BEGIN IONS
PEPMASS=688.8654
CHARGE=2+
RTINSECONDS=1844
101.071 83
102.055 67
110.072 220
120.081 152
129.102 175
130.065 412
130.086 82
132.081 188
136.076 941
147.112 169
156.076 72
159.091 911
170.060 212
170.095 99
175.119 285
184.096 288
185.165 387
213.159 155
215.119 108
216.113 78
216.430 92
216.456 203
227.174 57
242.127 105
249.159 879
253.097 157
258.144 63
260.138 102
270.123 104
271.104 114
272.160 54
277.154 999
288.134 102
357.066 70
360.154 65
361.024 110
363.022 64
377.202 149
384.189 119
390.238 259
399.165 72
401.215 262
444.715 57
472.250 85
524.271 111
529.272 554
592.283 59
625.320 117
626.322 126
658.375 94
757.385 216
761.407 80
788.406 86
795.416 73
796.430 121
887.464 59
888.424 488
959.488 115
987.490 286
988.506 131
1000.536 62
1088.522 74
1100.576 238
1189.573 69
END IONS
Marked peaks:
175.119: y1 +R
401.215: y3 +PE
472.250: y4 +A
529.272: y5 +G
757.385: y6 +K(+100.02)
888.424: y7 +M
444.715: y7 2+
987.490: y8 +V
1100.576: y9 +L
277.154: b2 +YL
390.238: b3 +L
384.189: y3-NH3
887.464: b7-H2O
959.488: b8-NH3
249.159: a2
185.165: internal LV-CO
213.159: internal LV
227.174: internal LL
102.055: imm. E
136.076: imm. Y
Proposed peptide: YLLVMK(+100.02)GAPER
Chance of being right: 0.99
Next best: none found
PTMs: succinylation on K6 | Molecular formula: C62H101N15O18S | Mass error: -0.5 ppm | Bonds covered: 8 of 10 | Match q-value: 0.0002 | Source protein: Sodium/potassium-transporting ATPase subunit alpha-3 (Atp1a3, Q6PIC6) | Position in protein: 493-503 | Species: Mus musculus | Neutral mass: 1375.716 Da | Order taken from the database: Y1-L2, P9-E10

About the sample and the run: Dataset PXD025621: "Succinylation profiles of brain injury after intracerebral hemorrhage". The sample was prepared from Mus musculus. The sample: strain: C57BL/6; material: brain tissue; treatment: sham (saline injection); time: 3 days after surgery; extract: succinyllysine-enriched peptides. Protease used: trypsin. Fragment spectra were generated by HCD and measured on Q Exactive HF.